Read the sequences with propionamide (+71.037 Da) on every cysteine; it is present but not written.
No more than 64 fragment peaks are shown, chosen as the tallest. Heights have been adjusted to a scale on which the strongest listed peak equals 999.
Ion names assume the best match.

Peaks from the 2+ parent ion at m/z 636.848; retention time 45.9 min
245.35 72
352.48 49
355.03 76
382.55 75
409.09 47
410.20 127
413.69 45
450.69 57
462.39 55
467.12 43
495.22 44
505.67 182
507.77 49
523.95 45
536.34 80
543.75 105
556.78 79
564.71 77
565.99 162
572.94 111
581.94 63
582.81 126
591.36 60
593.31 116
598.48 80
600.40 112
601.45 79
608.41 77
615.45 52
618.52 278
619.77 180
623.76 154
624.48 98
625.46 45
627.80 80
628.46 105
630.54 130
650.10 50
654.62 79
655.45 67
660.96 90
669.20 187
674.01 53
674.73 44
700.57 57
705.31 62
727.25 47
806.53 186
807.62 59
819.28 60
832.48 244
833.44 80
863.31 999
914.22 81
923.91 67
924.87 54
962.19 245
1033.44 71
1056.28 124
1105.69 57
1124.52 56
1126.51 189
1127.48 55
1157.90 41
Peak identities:
410.20	b5
467.12	b6
536.34	a7
543.75	y11-H2O++
627.80	p-H2O++
727.25	b8
806.53	y7
807.62	y7 isotope
863.31	y8
1033.44	y10
1126.51	b12
1127.48	b12 isotope
Top hit: APAAVGPYSQAIK - very high
PTMs: none
Chemical formula: C58H93N15O17
Calculated monoisotopic mass: 1271.6874 Da
Share of listed intensity explained: 30%
Bonds covered: 5 of 12
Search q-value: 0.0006
Source protein: RidA family protein (Defa_12540, A0ABQ0E7Y6)
Protein positions: 11-23
Organism: Desulfovibrio falkowii
Precursor neutral mass: 1271.681 Da

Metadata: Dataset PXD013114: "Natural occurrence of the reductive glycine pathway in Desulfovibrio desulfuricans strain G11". Origin (species): Desulfovibrio falkowii. The sample: strain: G11 (DSM 7057); material: cells; medium: heterotrophic (acetate/H2/CO2/sulphate); time: late exponential phase. Protein cleavage by trypsin. MS2 spectra: CID, acquired on LTQ Orbitrap. MS2 resolution: low (0.5 m/z tolerance).